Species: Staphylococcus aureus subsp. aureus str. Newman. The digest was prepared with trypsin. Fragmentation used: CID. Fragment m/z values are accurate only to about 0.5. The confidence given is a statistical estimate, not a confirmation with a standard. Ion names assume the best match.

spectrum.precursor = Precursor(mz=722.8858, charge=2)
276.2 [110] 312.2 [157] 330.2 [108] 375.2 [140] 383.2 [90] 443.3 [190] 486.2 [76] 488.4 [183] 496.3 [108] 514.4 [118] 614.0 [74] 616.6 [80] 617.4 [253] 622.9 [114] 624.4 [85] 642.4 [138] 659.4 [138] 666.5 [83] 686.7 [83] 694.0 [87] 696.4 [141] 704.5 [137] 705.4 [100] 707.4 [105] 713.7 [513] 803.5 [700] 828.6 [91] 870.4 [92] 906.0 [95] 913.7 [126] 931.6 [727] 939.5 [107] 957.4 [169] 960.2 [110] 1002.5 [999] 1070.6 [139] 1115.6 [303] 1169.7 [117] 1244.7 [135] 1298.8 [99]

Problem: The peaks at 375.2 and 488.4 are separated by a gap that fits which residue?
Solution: The separation is 113.2, consistent with leucine or isoleucine (L/I) at residue mass 113.1.

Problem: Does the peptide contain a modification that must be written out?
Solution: No, nothing to report.

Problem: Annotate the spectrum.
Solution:
- y2, 276.2
- y3, 375.2
- y4, 488.4
- y5, 617.4
- y6, 803.5
- y7, 931.6
- y8, 1002.5
- y9, 1115.6
- y10, 1244.7
- y10²⁺, 622.9
- y11²⁺, 666.5
- b3, 330.2
- b4, 443.3
- b5, 514.4
- b6, 642.4
- b7, 828.6
- b8, 957.4
- b9, 1070.6
- b10, 1169.7
- b11, 1298.8
- y10-H2O²⁺, 614.0
- b3-H2O, 312.2
- b5-H2O, 496.3
- b6-H2O, 624.4
- b8-H2O, 939.5
- a5, 486.2
- precursor-H2O²⁺, 713.7

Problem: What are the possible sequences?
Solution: LSELAQWELVEK, probability 0.99

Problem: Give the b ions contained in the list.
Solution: b3, b4, b5, b6, b7, b8, b9, b10 and b11.

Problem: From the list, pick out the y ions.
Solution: y2, y3, y4, y5, y6, y7, y8, y9, y10 and y11.

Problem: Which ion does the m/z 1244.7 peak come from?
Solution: m/z 1244.7, ion y10, the last 10 residues (ELAQWELVEK), charge 1+.

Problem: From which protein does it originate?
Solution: HTH hxlR-type domain-containing protein (NWMN_2027, A0A0H3K9R2), residues 56 to 67.